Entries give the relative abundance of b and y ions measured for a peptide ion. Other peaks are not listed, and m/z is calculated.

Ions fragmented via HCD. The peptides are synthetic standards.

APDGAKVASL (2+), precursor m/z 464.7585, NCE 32
    132.10 = 18 y(1)
    169.10 = 15 b(2)
    219.13 = 26 y(2)
    270.64 = 1 b(6)++
    284.12 = 7 b(3)
    290.17 = 3 y(3)
    320.18 = 4 b(7)++
    323.20 = 1 y(7)++
    341.15 = 8 b(4)
    355.70 = 1 b(8)++
    389.24 = 1 y(4)
    399.21 = 1 b(9)++
    412.18 = 4 b(5)
    429.24 = 100 y(9)++
    517.33 = 8 y(5)
    540.28 = 5 b(6)
    588.37 = 3 y(6)
    639.35 = 13 b(7)
    645.39 = 25 y(7)
    710.38 = 6 b(8)
    760.42 = 39 y(8)
    797.42 = 4 b(9)
    857.47 = 4 y(9)

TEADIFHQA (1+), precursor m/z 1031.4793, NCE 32
    218.11 = 20 y(2)
    231.10 = 31 b(2)
    302.13 = 9 b(3)
    355.17 = 100 y(3)
    417.16 = 72 b(4)
    502.24 = 47 y(4)
    530.25 = 27 b(5)
    615.32 = 9 y(5)
    677.31 = 17 b(6)
    730.35 = 6 y(6)
    801.39 = 5 y(7)
    814.37 = 43 b(7)
    942.43 = 24 b(8)

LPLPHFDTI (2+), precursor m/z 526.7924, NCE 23
    132.10 = 9 y(1)
    211.14 = 21 b(2)
    233.15 = 11 y(2)
    324.23 = 14 b(3)
    348.18 = 2 y(3)
    410.72 = 5 b(7)++
    421.28 = 1 b(4)
    421.72 = 3 y(7)++
    461.25 = 29 b(8)++
    470.25 = 100 y(8)++
    495.24 = 3 y(4)
    558.34 = 6 b(5)
    632.30 = 3 y(5)
    705.41 = 5 b(6)
    729.36 = 28 y(6)
    820.44 = 11 b(7)
    842.44 = 21 y(7)
    921.48 = 14 b(8)
    939.49 = 26 y(8)

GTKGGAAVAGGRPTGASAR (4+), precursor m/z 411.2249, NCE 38
    159.08 = 3 b(2)
    175.12 = 18 y(1)
    246.16 = 2 y(2)
    272.15 = 1 b(7)++
    287.17 = 1 b(3)
    330.18 = 9 y(7)++
    333.19 = 3 y(3)
    344.19 = 1 b(4)
    367.20 = 2 y(12)+++
    401.21 = 2 b(5)
    404.23 = 2 y(4)
    408.23 = 1 y(8)++
    436.74 = 8 y(9)++
    437.24 = 4 b(16)+++
    461.25 = 10 y(5)
    465.25 = 74 y(10)++
    466.25 = 9 b(17)+++
    472.25 = 11 b(6)
    500.77 = 100 y(11)++
    543.29 = 27 b(7)
    550.30 = 9 y(12)++
    562.29 = 9 y(6)
    642.36 = 7 b(8)
    659.35 = 43 y(7)

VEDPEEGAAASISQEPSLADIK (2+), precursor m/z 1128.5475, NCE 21
    147.11 = 7 y(1)
    229.12 = 2 b(2)
    260.20 = 27 y(2)
    344.15 = 5 b(3)
    375.22 = 28 y(3)
    446.26 = 22 y(4)
    559.34 = 4 y(5)
    570.24 = 11 b(5)
    646.38 = 3 y(6)
    699.28 = 33 b(6)
    743.43 = 100 y(7)
    756.30 = 9 b(7)
    827.34 = 43 b(8)
    872.47 = 35 y(8)
    898.38 = 49 b(9)
    956.98 = 87 y(19)++
    969.42 = 67 b(10)
    1000.53 = 18 y(9)
    1014.49 = 34 y(20)++
    1056.45 = 23 b(11)
    1079.01 = 4 y(21)++
    1087.56 = 96 y(10)
    1169.53 = 33 b(12)
    1200.65 = 28 y(11)
    1256.56 = 9 b(13)
    1287.68 = 67 y(12)
    1358.72 = 42 y(13)
    1384.62 = 14 b(14)
    1429.75 = 29 y(14)
    1500.79 = 7 y(15)
    1513.67 = 38 b(15)
    1557.81 = 23 y(16)
    1686.85 = 5 y(17)
    1697.75 = 2 b(17)
    1810.83 = 4 b(18)
    1881.87 = 6 b(19)
    1996.90 = 6 b(20)

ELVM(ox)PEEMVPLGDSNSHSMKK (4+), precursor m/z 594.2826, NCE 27
    147.11 = 6 y(1)
    243.13 = 3 b(2)
    247.14 = 2 y(4)++
    275.21 = 1 y(2)
    434.22 = 43 y(12)+++
    459.73 = 2 y(8)++
    467.24 = 2 y(13)+++
    489.24 = 3 b(4)
    493.28 = 1 y(4)
    545.75 = 14 y(10)++
    602.29 = 11 y(11)++
    629.30 = 2 y(17)+++
    650.82 = 100 y(12)++
    700.35 = 3 y(13)++
    765.87 = 2 y(14)++
    830.40 = 2 y(15)++
    831.41 = 2 y(7)
    844.38 = 14 b(7)
    975.42 = 21 b(8)
    1074.48 = 3 b(9)
    1090.49 = 6 y(10)

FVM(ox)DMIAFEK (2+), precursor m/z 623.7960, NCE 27
    147.11 = 8 y(1)
    247.14 = 35 b(2)
    276.16 = 8 y(2)
    394.18 = 13 b(3)
    423.22 = 14 y(3)
    494.26 = 20 y(4)
    500.73 = 21 y(8)++
    509.21 = 6 b(4)
    550.26 = 23 y(9)++
    607.34 = 14 y(5)
    640.25 = 5 b(5)
    738.39 = 12 y(6)
    753.33 = 2 b(6)
    824.37 = 3 b(7)
    853.41 = 41 y(7)
    971.44 = 1 b(8)
    1000.45 = 100 y(8)
    1099.52 = 6 y(9)

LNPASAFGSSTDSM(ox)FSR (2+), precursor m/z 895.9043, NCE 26
    175.12 = 2 y(1)
    228.13 = 11 b(2)
    325.19 = 4 b(3)
    396.22 = 5 b(4)
    409.22 = 1 y(3)
    554.29 = 2 b(6)
    643.29 = 5 y(5)
    701.36 = 4 b(7)
    758.31 = 2 y(6)
    782.34 = 100 y(15)++
    839.36 = 4 y(16)++
    859.36 = 5 y(7)
    946.39 = 8 y(8)
    1033.43 = 7 y(9)
    1090.45 = 30 y(10)
    1237.52 = 22 y(11)
    1308.55 = 12 y(12)
    1395.58 = 13 y(13)
    1466.62 = 2 y(14)
    1563.67 = 7 y(15)

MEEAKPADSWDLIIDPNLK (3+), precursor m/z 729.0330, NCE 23
    147.11 = 4 y(1)
    260.20 = 1 y(2)
    261.09 = 14 b(2)
    350.21 = 1 y(6)++
    374.24 = 1 y(3)
    390.13 = 5 b(3)
    406.75 = 5 y(7)++
    436.69 = 1 b(8)++
    461.17 = 6 b(4)
    463.29 = 3 y(8)++
    471.29 = 32 y(4)
    480.21 = 1 b(9)++
    520.80 = 1 y(9)++
    573.25 = 3 b(10)++
    586.32 = 29 y(5)
    589.27 = 9 b(5)
    630.76 = 65 b(11)++
    687.31 = 37 b(12)++
    699.40 = 100 y(6)
    714.87 = 1 y(12)++
    743.85 = 12 b(13)++
    757.35 = 2 b(7)
    798.92 = 2 y(14)++
    800.39 = 4 b(14)++
    812.49 = 45 y(7)
    857.90 = 2 b(15)++
    862.96 = 3 y(15)++
    872.38 = 4 b(8)
    925.57 = 13 y(8)
    959.41 = 6 b(9)
    963.00 = 8 y(17)++
    1019.99 = 1 b(18)++
    1027.53 = 3 y(18)++
    1040.60 = 10 y(9)
    1145.49 = 3 b(10)
    1260.52 = 16 b(11)
    1373.60 = 11 b(12)
    1486.69 = 2 b(13)

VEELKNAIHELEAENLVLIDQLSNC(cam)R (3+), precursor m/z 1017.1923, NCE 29
    175.12 = 28 y(1)
    229.12 = 19 b(2)
    335.15 = 9 y(2)
    358.16 = 25 b(3)
    449.19 = 12 y(3)
    471.24 = 10 b(4)
    536.22 = 40 y(4)
    582.31 = 18 b(10)++
    638.85 = 10 b(11)++
    649.31 = 21 y(5)
    703.37 = 21 b(12)++
    738.89 = 22 b(13)++
    777.37 = 38 y(6)
    803.41 = 36 b(14)++
    860.43 = 77 b(15)++
    892.39 = 92 y(7)
    916.97 = 56 b(16)++
    966.51 = 40 b(17)++
    1005.48 = 80 y(8)
    1008.51 = 58 y(17)++
    1023.05 = 22 b(18)++
    1118.56 = 100 y(9)
    1217.63 = 72 y(10)

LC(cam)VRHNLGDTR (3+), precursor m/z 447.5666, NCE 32
    175.12 = 9 y(1)
    274.12 = 8 b(2)
    276.17 = 100 y(2)
    281.15 = 1 y(5)++
    333.68 = 5 b(5)++
    373.19 = 2 b(3)
    390.70 = 19 b(6)++
    391.19 = 10 y(3)
    406.70 = 2 y(7)++
    447.24 = 6 b(7)++
    448.22 = 24 y(4)
    475.75 = 1 b(8)++
    484.75 = 6 y(8)++
    529.29 = 7 b(4)
    533.27 = 5 b(9)++
    534.29 = 42 y(9)++
    561.30 = 10 y(5)
    583.79 = 1 b(10)++
    614.30 = 77 y(10)++
    666.35 = 9 b(5)
    675.34 = 6 y(6)
    780.39 = 6 b(6)
    812.40 = 6 y(7)

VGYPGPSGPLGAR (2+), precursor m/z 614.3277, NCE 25
    157.10 = 1 b(2)
    175.12 = 1 y(1)
    246.16 = 1 y(2)
    303.18 = 1 y(3)
    320.16 = 4 b(3)
    377.71 = 4 y(8)++
    406.22 = 1 y(9)++
    417.21 = 1 b(4)
    454.75 = 100 y(10)++
    474.23 = 2 b(5)
    513.31 = 1 y(5)
    536.28 = 12 y(11)++
    564.79 = 1 y(12)++
    570.34 = 1 y(6)
    571.29 = 1 b(6)
    657.37 = 1 y(7)
    658.32 = 1 b(7)
    715.34 = 1 b(8)
    754.42 = 4 y(8)
    811.44 = 5 y(9)
    908.49 = 14 y(10)
    925.48 = 1 b(10)
    982.50 = 1 b(11)
    1053.54 = 1 b(12)
    1071.56 = 1 y(11)
    1128.58 = 1 y(12)

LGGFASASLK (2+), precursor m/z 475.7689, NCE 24
    147.11 = 4 y(1)
    171.11 = 45 b(2)
    228.13 = 19 b(3)
    260.20 = 2 y(2)
    288.67 = 1 y(6)++
    347.23 = 4 y(3)
    362.21 = 3 y(7)++
    375.20 = 6 b(4)
    390.72 = 4 y(8)++
    418.27 = 4 y(4)
    419.23 = 1 y(9)++
    446.24 = 3 b(5)
    505.30 = 24 y(5)
    533.27 = 1 b(6)
    576.34 = 56 y(6)
    604.31 = 1 b(7)
    691.34 = 1 b(8)
    723.40 = 13 y(7)
    780.43 = 61 y(8)
    804.43 = 1 b(9)
    837.45 = 100 y(9)

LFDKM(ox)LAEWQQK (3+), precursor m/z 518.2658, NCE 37
    147.11 = 100 y(1)
    261.16 = 30 b(2)
    275.17 = 54 y(2)
    376.19 = 19 b(3)
    403.23 = 36 y(3)
    504.28 = 23 b(4)
    589.31 = 94 y(9)++
    589.31 = 94 y(4)
    646.82 = 14 y(10)++
    651.32 = 51 b(5)
    718.35 = 72 y(5)
    720.35 = 13 y(11)++
    789.39 = 68 y(6)
    835.44 = 13 b(7)
    902.47 = 61 y(7)
    1049.51 = 19 y(8)